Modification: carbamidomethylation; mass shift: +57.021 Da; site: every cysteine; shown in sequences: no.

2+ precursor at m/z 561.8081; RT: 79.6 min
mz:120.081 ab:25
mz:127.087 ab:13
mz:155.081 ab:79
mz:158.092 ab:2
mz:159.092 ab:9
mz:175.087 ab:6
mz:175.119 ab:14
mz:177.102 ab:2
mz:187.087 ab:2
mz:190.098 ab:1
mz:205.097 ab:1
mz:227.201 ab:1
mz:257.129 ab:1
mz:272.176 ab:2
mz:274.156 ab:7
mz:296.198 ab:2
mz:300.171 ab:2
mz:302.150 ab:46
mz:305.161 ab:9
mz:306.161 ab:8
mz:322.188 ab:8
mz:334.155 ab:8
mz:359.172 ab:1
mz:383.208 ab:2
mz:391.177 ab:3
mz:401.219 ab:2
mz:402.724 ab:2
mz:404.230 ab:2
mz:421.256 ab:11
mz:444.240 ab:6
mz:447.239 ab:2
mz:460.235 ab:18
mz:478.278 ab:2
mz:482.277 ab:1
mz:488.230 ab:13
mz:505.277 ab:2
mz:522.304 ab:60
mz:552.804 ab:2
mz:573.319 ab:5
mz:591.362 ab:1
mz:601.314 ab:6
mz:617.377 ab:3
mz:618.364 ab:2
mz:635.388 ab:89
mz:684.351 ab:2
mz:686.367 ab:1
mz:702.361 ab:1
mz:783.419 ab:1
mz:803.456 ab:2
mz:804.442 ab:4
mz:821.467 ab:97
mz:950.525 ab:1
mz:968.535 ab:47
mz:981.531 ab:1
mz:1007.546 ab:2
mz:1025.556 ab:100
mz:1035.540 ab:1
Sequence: PGFWLTVFR
Estimated probability: 0.99
Could also be: none
Mods: none
Share of listed intensity explained: 96%
Cleavages seen: 8 of 8
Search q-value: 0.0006
Source protein: Nucleosome assembly protein NAP-1 (Nap1, Q24150)
Fragment annotation: 175.119 -> y1 | 322.188 -> y2 | 421.256 -> y3 | 522.304 -> y4 | 635.388 -> y5 | 821.467 -> y6 | 968.535 -> y7 | 1025.556 -> y8 | 155.081 -> b2 | 302.150 -> b3 | 488.230 -> b4 | 601.314 -> b5 | 702.361 -> b6 | 158.092 -> y1-NH3 | 305.161 -> y2-NH3 | 404.230 -> y3-NH3 | 505.277 -> y4-NH3 | 617.377 -> y5-H2O | 618.364 -> y5-NH3 | 803.456 -> y6-H2O | 804.442 -> y6-NH3 | 402.724 -> y6-NH3++ | 950.525 -> y7-H2O | 1007.546 -> y8-H2O | 684.351 -> b6-H2O | 783.419 -> b7-H2O | 127.087 -> a2 | 274.156 -> a3 | 460.235 -> a4 | 573.319 -> a5 | 552.804 -> p-H2O++ | 177.102 -> internal GF-CO | 205.097 -> internal GF | 272.176 -> internal WL-CO | 300.171 -> internal WL | 306.161 -> internal FW-CO | 334.155 -> internal FW | 383.208 -> internal WLT-H2O | 391.177 -> internal GFW | 401.219 -> internal WLT | 447.239 -> internal FWL | 120.081 -> Imm-F | 159.092 -> Imm-W

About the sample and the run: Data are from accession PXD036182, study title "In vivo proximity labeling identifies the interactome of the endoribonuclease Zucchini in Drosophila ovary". Material from Drosophila melanogaster was analysed. Experimental condition: material: ovary; genotype: transgenic Zucchini-TurboID; treatment: bait: Zucchini-TurboID; extract: streptavidin-enriched biotinylated peptides. Proteolysis: trypsin. Acquisition details: instrument Orbitrap Eclipse, fragmentation HCD.